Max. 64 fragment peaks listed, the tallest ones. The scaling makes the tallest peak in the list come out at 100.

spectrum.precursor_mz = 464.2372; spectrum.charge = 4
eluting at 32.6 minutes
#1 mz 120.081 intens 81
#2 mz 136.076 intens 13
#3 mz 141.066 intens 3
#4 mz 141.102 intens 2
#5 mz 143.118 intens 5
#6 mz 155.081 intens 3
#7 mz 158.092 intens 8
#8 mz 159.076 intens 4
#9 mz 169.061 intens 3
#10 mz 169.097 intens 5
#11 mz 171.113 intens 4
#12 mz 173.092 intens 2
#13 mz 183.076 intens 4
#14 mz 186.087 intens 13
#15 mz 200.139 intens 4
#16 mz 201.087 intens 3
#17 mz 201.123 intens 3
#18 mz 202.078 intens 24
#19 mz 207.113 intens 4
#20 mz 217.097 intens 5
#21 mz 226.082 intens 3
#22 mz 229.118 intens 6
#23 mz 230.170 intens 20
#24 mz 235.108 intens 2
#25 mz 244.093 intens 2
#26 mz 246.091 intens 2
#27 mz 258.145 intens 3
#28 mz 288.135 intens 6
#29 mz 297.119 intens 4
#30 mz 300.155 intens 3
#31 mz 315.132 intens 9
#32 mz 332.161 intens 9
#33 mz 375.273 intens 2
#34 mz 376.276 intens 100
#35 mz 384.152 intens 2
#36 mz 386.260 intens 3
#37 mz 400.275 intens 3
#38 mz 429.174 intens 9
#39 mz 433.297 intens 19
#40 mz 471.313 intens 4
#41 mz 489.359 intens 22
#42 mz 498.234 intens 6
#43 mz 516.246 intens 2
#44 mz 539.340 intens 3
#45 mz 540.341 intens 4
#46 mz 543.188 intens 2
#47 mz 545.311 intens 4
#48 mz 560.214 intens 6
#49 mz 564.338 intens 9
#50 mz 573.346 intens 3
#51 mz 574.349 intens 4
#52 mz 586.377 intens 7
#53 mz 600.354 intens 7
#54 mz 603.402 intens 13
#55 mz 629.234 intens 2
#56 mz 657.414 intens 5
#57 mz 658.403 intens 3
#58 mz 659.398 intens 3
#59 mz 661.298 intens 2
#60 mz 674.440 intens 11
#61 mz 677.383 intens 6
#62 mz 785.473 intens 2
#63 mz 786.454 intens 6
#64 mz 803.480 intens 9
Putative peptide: NAENMSFSAVEANIK[+229.1629]
Assignment confidence: 99%
Runners-up: none
Modified residues: a TMT 6/10/11-plex tag on K15; Calculated mass: 1852.9192 Da; Precursor mass error: +0.3 ppm; Share of listed intensity explained: 71%; Backbone bonds with an ion: 9 of 14; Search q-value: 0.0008; Protein: Dihydrolipoyllysine-residue succinyltransferase component of 2-oxoglutarate dehydrogenase complex (odhB, A0AAD1DU83); Stretches of unproven order: N1-A2, S6-V10
Explained peaks:
376.276 → y1
120.081 → imm F
489.359 → y2
230.170 → intact tag
186.087 → b2
603.402 → y3
674.440 → y4
315.132 → b3
429.174 → b4
803.480 → y5
158.092 → a2
586.377 → y3-NH3
786.454 → y5-NH3
229.118 → internal-VE
560.214 → b5
217.097 → internal-SF-H2O
657.414 → y4-NH3
143.118 → internal-AV-CO
159.076 → internal-SA
183.076 → internal-AE-H2O
171.113 → internal-AV
207.113 → internal-SF-CO
297.119 → b3-H2O
141.066 → internal-SA-H2O
201.123 → internal-VE-CO
258.145 → internal-SAV
201.087 → internal-AE
300.155 → internal-AVE
226.082 → internal-EN-H2O
169.061 → b2-NH3
244.093 → internal-EN
173.092 → internal-AE-CO
235.108 → internal-SF
543.188 → b5-NH3
629.234 → b6-H2O
785.473 → y5-H2O
246.091 → internal-NM

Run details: Taxonomy: Chryseobacterium sp. P567. Sample details: strain: WX1; material: cells; time: 24 h; medium: doxycycline degradation medium. Protease for the digest: trypsin. The fragmentation method was HCD, and the measurements were made on Orbitrap Exploris 480.